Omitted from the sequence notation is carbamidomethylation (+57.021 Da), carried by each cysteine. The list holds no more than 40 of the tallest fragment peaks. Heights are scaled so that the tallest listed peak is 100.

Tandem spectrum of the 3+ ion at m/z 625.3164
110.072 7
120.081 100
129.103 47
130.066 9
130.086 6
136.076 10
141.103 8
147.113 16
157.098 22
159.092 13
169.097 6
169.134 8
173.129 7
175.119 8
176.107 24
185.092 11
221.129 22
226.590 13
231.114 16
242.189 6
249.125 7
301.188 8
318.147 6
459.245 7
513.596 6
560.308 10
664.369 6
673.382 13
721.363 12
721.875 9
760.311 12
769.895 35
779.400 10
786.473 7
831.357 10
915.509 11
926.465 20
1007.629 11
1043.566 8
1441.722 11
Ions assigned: 175.119 y1, 459.245 y3, 673.382 y5, 786.473 y6, 915.509 y7, 1043.566 y8, 1441.722 y11, 721.363 y11++, 769.895 y12++, 513.596 y12+++, 249.125 b2, 831.357 b7, 231.114 b2-H2O, 318.147 b3-H2O, 221.129 a2, 157.098 int(SP-CO), 185.092 int(SP), 110.072 imm(H), 120.081 imm(F), 159.092 imm(W)
Leading candidate: FTSPPDWQEILTHFR - confident, 99%
Chemical formula: C88H124N22O24
Error: +6.1 ppm
Bonds covered: 9 of 14
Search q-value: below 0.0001
Source protein: ABC transporter E family member 2 (ABCE2, Q8LPJ4)
Observed mass: 1872.927 Da
Residues whose order the peaks leave open: F1-T2, P5-W7, L11-T12, H13-F14

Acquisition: Taxonomy: Arabidopsis thaliana. The study asks how state transitions affect thylakoid protein turnover in Arabidopsis. In vivo 15N labelling was used to measure turnover rates in wild type Col-0 and in stn7-1 and tap38-1 knockout mutants, which are locked in State I and State II respectively. Only two wild-type runs, at labelling time points T0 and T1, are present here. Sample conditions: strain: Col-0; genotype: wild type; treatment: 15N metabolic labelling. Digest: trypsin. For these measurements the instrument was Orbitrap Exploris 240 and fragmentation was done by HCD.